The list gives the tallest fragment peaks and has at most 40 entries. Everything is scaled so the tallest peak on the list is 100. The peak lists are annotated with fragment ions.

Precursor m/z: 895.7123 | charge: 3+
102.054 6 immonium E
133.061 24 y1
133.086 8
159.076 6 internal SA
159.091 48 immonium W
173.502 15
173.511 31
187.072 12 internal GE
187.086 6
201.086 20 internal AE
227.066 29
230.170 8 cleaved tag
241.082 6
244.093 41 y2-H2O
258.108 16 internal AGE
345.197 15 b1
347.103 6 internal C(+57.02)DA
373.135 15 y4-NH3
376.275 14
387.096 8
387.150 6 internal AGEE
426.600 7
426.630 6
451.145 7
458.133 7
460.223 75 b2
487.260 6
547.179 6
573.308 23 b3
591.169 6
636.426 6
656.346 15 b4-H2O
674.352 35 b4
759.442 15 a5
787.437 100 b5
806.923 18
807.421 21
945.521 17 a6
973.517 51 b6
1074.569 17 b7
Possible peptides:
1) (+229.16)-DN(+0.98)LTLWTSDSAGEEC(+57.02)DAAEGAEN (0.90)
PTMs: a TMT 6/10/11-plex tag on the N-terminus, deamidation on N2 and carbamidomethylation on C15 | Calculated monoisotopic mass: 2684.1235 Da | Error: -3.1 ppm | Bond coverage: 8 of 22 | Taxon: Homo sapiens | Observed mass: 2684.115 Da

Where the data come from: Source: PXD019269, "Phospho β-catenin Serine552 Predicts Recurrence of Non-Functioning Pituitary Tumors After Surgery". The analysed material came from Homo sapiens. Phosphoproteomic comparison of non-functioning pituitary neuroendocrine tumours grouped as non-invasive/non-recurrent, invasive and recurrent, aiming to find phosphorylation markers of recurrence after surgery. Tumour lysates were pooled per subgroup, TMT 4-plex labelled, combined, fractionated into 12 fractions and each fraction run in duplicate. The sample: material: pituitary tumour tissue; clinical group: non-functioning pituitary tumour; extract: TiO2 phosphopeptide enrichment; tmt channels: non-invasive/non-recurrent (126), invasive (127, 129), recurrent (130); fraction: bRPLC fraction 9. Digestion: trypsin. MS/MS on LTQ Orbitrap, fragmentation by HCD.